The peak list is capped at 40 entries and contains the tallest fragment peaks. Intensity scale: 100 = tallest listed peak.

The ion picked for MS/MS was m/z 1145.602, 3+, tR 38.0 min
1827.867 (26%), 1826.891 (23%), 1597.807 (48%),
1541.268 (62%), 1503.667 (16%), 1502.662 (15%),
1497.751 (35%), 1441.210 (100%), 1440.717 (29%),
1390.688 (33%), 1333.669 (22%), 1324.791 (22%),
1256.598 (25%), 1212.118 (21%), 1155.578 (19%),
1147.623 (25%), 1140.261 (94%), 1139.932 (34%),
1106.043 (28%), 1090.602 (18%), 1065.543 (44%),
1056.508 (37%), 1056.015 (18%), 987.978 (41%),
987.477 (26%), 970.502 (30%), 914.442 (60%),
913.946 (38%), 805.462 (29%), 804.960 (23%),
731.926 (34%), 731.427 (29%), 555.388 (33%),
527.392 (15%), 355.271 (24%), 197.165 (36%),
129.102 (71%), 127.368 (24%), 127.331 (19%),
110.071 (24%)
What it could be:
#1 KILSITNNELVVHFPVKMDNGDVEVFTGYR 90%
Chemical formula: C155H244N40O46S
Explained intensity: 53%
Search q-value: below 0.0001
Protein match: Glutamate dehydrogenase (Celly_1161, F0RFP1)
Protein positions: 36-65
Neutral mass: 3433.784 Da
Residues the ladder does not order: K1-L3, S4-I5, T6-V12, P15-K17, M18-D19, N20-D22, V23-R30
Peak annotations:
1827.867 (26%) [unassigned], 1826.891 (23%) [y_16], 1597.807 (48%) [unassigned],
1541.268 (62%) [unassigned], 1503.667 (16%) [y_13 M+1], 1502.662 (15%) [y_13],
1497.751 (35%) [unassigned], 1441.210 (100%) [unassigned], 1440.717 (29%) [y_25++],
1390.688 (33%) [unassigned], 1333.669 (22%) [unassigned], 1324.791 (22%) [b_12],
1256.598 (25%) [y_11], 1212.118 (21%) [unassigned], 1155.578 (19%) [unassigned],
1147.623 (25%) [unassigned], 1140.261 (94%) [precursor-NH3+++ M+1], 1139.932 (34%) [precursor-NH3+++],
1106.043 (28%) [unassigned], 1090.602 (18%) [unassigned], 1065.543 (44%) [unassigned],
1056.508 (37%) [y_18++ M+1], 1056.015 (18%) [y_18++], 987.978 (41%) [y_17++ M+1],
987.477 (26%) [y_17++], 970.502 (30%) [y_8], 914.442 (60%) [y_16++ M+1],
913.946 (38%) [y_16++], 805.462 (29%) [b_14++ M+1], 804.960 (23%) [b_14++],
731.926 (34%) [b_13++ M+1], 731.427 (29%) [b_13++], 555.388 (33%) [b_5],
527.392 (15%) [a_5], 355.271 (24%) [b_3], 197.165 (36%) [unassigned],
129.102 (71%) [unassigned], 127.368 (24%) [unassigned], 127.331 (19%) [unassigned],
110.071 (24%) [imm(H)]

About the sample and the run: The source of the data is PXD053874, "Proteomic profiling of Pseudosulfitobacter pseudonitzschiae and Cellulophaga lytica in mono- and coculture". Species in the dataset: Cellulophaga lytica and Pseudosulfitobacter pseudonitzschiae. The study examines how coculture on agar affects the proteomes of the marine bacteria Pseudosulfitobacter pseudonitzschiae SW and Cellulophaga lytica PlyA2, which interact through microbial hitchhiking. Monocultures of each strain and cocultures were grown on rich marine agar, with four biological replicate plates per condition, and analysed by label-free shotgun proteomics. Recorded for this sample: material: cells from agar colonies; medium: RMAR agar (1.2% agar). Protease used: trypsin. How were the spectra acquired? On Orbitrap Exploris 480, using HCD.